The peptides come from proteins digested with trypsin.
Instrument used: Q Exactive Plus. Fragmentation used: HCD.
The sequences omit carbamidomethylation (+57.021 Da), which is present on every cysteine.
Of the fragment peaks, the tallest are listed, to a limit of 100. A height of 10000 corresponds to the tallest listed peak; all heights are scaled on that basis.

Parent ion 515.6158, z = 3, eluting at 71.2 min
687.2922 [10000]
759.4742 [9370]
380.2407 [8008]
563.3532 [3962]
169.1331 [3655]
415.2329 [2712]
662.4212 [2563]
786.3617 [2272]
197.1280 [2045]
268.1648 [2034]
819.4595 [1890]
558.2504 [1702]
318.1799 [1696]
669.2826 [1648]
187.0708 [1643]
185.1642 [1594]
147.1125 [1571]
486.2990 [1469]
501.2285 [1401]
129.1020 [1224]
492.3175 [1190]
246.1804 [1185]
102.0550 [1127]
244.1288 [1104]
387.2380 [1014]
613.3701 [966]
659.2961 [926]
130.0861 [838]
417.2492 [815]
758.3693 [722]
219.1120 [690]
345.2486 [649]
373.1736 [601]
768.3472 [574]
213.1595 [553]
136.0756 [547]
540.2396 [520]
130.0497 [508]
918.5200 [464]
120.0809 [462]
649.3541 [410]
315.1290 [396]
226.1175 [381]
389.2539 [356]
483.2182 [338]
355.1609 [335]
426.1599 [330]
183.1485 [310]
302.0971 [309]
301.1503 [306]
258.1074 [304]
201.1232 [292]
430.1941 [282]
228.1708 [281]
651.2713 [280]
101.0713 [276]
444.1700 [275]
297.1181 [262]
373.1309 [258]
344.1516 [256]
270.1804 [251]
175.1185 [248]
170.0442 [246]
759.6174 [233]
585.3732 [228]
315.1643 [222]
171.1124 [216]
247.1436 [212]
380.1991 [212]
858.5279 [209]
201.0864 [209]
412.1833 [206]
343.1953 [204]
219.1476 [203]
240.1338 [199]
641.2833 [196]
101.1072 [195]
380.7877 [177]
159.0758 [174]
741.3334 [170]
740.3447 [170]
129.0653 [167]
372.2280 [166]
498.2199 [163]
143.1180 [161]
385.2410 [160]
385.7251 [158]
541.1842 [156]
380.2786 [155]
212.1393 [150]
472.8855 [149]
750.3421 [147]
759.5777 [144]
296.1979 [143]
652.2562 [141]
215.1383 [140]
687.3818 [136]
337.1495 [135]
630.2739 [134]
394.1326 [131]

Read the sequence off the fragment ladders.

The precursor has m/z 515.6158 and charge 3+, which gives a neutral mass of 1543.826 Da.

From the C-terminus, the y series, with water plus one proton (19.018) as its origin:
y1 147.1125: +128.0947 = K
y2 246.1804: +99.0679 = V
y3 345.2486: +99.0682 = V
y4 492.3175: +147.0689 = F
y5 563.3532: +71.0357 = A
y6 662.4212: +99.0680 = V
y7 759.4742: +97.0530 = P
From the end of the y ladder to the whole peptide (MH+): 785.36 = a stretch that the mass alone does not identify

b ladder as read from the N-terminus, with a proton (1.007) as the base:
b2 244.1288: +243.1215 = a gap that could be D + K, or R + S
b3 373.1736: +129.0448 = E
b4 430.1941: +57.0205 = G
b5 501.2285: +71.0344 = A
b6 558.2504: +57.0219 = G
b7 687.2922: +129.0418 = E
b8 786.3617: +99.0695 = V

From these steps alone: [243.1215 Da]EGAGEVPVAFVVK.

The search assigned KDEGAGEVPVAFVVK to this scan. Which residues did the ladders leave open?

243.1215 Da is KD, whose residues add up to 243.122.
Peptide mass: 1543.825 Da (calculated).

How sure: 0.99
Explained peaks: y1+ +K (147.1125); y2+ +V (246.1804); y3+ +V (345.2486); y4+ +F (492.3175); y5+ +A (563.3532); y6+ +V (662.4212); y7+ +P (759.4742); y7++ (380.2407); b2+ +KD (244.1288); b3+ +E (373.1736); b4+ +G (430.1941); b5+ +A (501.2285); b6+ +G (558.2504); b7+ +E (687.2922); b7++ (344.1516); b8+ +V (786.3617); y1-H2O+ (129.1020); y1-NH3+ (130.0861); y2-H2O+ (228.1708); b2-H2O+ (226.1175); b3-H2O+ (355.1609); b4-H2O+ (412.1833); b5-H2O+ (483.2182); b6-H2O+ (540.2396); b7-H2O+ (669.2826); b8-H2O+ (768.3472); a1+ (101.1072); a7+ (659.2961); a8+ (758.3693); internal GA-CO (101.0713); internal GA (129.0653); internal VA-CO (143.1180); internal EG-CO (159.0758); internal VP-CO (169.1331); internal VA (171.1124); internal EG (187.0708); internal VP (197.1280); internal AF (219.1120); internal FV-CO (219.1476); internal FV (247.1436); internal EGA (258.1074); internal PVA (268.1648); internal VPV (296.1979); internal DEG (302.0971); internal EGAG (315.1290); internal VAF (318.1799); internal PVAF (415.2329); internal VAFV (417.2492); internal PVAFVV (613.3701); immonium E (102.0550); immonium F (120.0809)